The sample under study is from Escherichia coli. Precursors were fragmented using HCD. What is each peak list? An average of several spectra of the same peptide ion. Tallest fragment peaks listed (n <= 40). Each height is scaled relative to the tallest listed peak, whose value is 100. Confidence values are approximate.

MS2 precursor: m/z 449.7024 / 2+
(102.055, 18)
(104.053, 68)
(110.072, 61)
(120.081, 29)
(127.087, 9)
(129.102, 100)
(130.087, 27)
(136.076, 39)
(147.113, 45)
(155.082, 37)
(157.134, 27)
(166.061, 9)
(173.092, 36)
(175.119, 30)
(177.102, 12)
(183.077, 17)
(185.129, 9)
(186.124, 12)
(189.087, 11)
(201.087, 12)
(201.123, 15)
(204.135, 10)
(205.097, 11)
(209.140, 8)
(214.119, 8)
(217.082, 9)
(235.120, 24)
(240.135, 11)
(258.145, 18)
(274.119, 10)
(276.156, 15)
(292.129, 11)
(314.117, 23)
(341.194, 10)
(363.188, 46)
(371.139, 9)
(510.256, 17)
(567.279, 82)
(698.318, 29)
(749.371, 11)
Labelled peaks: {"147.113": "y1", "276.156": "y2", "363.188": "y3", "510.256": "y4", "567.279": "y5", "698.318": "y6", "201.087": "b2", "129.102": "y1-18", "130.087": "y1-17", "258.145": "y2-18", "183.077": "b2-18", "314.117": "b3-18", "371.139": "b4-18", "102.055": "a1", "173.092": "a2", "177.102": "int(GF-28)", "189.087": "int(SE-28)", "205.097": "int(GF)", "217.082": "int(SE)", "274.119": "int(GFS-18)", "292.129": "int(GFS)", "104.053": "imm M", "120.081": "imm F"}
Shortlist:
1. EAMGFSEK (high, 99%)
PTMs: none; Elemental formula: C38H59N9O14S; Monoisotopic mass: 897.3902 Da; Backbone bonds with an ion: 6 of 7; Source protein: Flagellar M-ring protein (fliF, P25798); Order not shown by the fragments: E1-A2